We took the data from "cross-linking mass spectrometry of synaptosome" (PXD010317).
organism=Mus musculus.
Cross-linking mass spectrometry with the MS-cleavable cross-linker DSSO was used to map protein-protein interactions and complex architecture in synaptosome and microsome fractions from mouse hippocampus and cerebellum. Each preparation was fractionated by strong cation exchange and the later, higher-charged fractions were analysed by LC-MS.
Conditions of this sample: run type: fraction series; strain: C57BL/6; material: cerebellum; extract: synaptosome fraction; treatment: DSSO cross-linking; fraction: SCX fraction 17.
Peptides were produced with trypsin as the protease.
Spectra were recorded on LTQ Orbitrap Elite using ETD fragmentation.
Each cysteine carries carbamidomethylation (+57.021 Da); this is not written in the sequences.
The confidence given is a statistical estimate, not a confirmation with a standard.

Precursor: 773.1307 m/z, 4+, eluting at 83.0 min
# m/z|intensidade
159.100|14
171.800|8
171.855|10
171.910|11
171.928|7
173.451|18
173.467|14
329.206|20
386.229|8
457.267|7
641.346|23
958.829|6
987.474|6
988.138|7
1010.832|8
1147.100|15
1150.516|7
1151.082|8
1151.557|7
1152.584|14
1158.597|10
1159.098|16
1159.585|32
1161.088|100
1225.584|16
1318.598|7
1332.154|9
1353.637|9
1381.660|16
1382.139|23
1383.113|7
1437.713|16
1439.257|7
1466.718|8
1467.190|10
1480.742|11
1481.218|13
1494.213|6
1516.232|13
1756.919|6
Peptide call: NSNNNNTATAMGGRPGSGDLAYLRSPAGLGR
Assignment confidence: 0.60
Precursor neutral mass: 3088.494 Da
What each peak is: z1+ at 159.100; z3+ at 329.206; z4+ at 386.229; z5+ at 457.267; z7+ at 641.346; c24++ at 1225.584; c28++ at 1381.660; c30++ at 1466.718